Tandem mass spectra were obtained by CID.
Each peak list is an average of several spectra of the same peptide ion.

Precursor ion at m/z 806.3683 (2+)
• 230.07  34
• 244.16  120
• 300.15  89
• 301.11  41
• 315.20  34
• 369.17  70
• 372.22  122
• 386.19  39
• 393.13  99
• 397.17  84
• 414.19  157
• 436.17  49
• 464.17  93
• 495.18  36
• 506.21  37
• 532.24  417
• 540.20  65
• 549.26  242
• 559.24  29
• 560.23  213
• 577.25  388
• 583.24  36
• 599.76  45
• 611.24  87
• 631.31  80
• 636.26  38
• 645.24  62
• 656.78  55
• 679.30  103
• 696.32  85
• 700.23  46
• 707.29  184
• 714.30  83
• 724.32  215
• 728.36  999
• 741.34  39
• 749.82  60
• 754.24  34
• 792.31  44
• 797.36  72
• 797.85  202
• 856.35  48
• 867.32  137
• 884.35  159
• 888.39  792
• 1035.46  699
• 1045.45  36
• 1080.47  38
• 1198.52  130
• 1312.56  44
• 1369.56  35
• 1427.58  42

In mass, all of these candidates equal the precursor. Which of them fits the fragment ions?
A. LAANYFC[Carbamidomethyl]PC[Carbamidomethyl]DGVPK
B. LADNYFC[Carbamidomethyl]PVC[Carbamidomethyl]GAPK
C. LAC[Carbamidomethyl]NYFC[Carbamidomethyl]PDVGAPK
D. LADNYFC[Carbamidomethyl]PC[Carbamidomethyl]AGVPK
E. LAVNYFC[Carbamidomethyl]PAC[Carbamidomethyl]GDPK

Candidate B, LADNYFC[Carbamidomethyl]PVC[Carbamidomethyl]GAPK.

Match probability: 99%
Peak assignments: y2 (244.16), y3 (315.20), y4 (372.22), y5 (532.24), y6 (631.31), y7 (728.36), y8 (888.39), y9 (1035.46), y10 (1198.52), y10++ (599.76), y11 (1312.56), y11++ (656.78), y12 (1427.58), y12++ (714.30), y13++ (749.82), b3 (300.15), b4 (414.19), b5 (577.25), b6 (724.32), b7 (884.35), b9 (1080.47), b4-NH3 (397.17), b5-H2O (559.24), b5-NH3 (560.23), b6-NH3 (707.29), b7-NH3 (867.32), a4 (386.19), a5 (549.26), a6 (696.32), a7 (856.35), precursor-H2O++ (797.36), precursor-NH3++ (797.85), internal-DN (230.07), internal-ADN (301.11), internal-DNY (393.13), internal-ADNY (464.17), internal-DNYF (540.20)